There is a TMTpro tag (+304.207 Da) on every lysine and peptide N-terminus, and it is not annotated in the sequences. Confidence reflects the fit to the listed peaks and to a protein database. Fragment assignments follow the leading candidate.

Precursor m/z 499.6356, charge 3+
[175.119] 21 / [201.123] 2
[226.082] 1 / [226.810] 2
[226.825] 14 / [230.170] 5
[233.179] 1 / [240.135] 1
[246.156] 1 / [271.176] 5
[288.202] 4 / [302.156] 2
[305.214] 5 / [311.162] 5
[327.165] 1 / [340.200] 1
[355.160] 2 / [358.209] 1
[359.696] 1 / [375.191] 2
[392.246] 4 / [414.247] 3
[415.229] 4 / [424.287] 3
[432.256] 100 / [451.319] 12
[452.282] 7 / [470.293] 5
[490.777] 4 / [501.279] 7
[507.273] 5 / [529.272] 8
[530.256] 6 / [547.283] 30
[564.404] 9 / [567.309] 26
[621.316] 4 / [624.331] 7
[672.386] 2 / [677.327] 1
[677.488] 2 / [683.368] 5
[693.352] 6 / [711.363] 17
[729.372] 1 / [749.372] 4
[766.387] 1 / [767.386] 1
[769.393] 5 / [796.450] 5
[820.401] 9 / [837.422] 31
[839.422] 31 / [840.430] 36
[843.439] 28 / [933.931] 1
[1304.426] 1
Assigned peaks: 451.319 [y1 +K] | 564.404 [y2 +I] | 677.488 [y3 +I] | 392.246 [b1 +S] | 507.273 [b2 +D] | 621.316 [b3 +N] | 749.372 [b4 +Q] | 305.214 [tag ion]
Possible peptides:
- SDNQAIIK (confidence 0.90)
Mods: only the fixed ones
Theoretical neutral mass: 1495.8855 Da
Mass error: -0.4 ppm
Intensity explained: 9%
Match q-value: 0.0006
Protein: Cholesterol oxidase (choA, Q6MPV4)
Location: 439-446
Protein's organism: Bdellovibrio bacteriovorus
Measured neutral mass: 1495.885 Da
Residues whose order the peaks leave open: none

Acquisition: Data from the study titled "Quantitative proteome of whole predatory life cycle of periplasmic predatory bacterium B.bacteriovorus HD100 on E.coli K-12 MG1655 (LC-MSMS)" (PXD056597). The material is from Bdellovibrio bacteriovorus HD100. Sample details: strain: HD100 and K-12 MG1655; material: cell pellet; genotype: wild type; medium: Ca/HEPES buffer. The digestion used trypsin. These spectra were measured on Orbitrap Fusion Lumos.